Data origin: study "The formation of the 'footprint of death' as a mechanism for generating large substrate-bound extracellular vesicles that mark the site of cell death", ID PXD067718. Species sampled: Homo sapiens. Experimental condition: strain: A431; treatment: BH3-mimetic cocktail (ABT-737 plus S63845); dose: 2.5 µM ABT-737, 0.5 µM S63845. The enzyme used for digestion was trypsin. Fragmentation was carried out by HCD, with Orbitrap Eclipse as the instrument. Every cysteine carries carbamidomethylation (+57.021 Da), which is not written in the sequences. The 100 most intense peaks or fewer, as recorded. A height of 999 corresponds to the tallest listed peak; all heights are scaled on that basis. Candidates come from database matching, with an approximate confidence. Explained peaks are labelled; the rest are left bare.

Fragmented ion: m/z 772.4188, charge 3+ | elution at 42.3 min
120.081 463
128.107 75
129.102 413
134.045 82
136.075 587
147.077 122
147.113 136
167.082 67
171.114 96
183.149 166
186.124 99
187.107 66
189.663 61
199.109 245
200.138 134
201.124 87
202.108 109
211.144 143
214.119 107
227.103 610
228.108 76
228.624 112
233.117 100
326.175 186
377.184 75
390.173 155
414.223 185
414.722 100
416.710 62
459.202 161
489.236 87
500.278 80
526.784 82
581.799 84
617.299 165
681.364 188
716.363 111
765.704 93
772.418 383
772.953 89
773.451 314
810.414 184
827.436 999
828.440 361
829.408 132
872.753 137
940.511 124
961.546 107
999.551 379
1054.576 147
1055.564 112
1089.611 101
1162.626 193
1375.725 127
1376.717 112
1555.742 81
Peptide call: unidentified
Neutral mass: 2314.235 Da